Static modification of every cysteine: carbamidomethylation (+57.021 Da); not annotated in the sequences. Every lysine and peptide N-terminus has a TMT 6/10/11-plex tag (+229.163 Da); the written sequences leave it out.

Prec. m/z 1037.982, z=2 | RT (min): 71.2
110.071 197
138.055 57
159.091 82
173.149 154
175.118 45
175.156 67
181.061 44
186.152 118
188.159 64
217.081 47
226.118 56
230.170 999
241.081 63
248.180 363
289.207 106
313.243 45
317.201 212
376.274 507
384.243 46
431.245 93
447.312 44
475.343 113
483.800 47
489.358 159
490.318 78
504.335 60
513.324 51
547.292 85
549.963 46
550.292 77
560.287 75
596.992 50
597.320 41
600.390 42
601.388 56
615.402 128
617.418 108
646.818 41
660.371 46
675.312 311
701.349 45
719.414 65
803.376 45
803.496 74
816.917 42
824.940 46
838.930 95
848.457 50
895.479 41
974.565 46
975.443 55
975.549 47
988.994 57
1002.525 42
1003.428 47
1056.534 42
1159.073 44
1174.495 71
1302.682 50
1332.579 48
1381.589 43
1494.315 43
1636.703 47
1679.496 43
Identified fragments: {"376.274": "y1", "489.358": "y2", "617.418": "y3", "803.496": "y4", "974.565": "y6", "317.201": "b1", "431.245": "b2", "560.287": "b3", "675.312": "b4", "803.376": "b5", "600.390": "y3-NH3", "1302.682": "y9-H3PO4", "1003.428": "b7-H3PO4", "1174.495": "b9-H3PO4", "289.207": "a1", "988.994": "precursor-H3PO4²⁺", "159.091": "imm. W", "230.170": "cleaved tag"}
Potential peptides:
1. SNEDQS[Phospho]MGNWQIK (high)
PTMs: phosphorylation on S6 | Theoretical neutral mass: 2073.9597 Da | Backbone bonds with an ion: 10 of 12 | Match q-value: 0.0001 | Protein: Prelamin-A/C (LMNA, P02545) | Residues whose order the peaks leave open: S6-M7, G8-N9

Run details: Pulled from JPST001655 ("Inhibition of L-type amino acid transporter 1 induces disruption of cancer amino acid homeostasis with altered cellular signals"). The sample analysed here came from Homo sapiens. Sample details: material: biliary tract cancer cells; strain: KKU-100; time: 15 min; extract: Fe(III)-IMAC phosphopeptide enrichment. Protease used: trypsin. Instrument used: Q Exactive.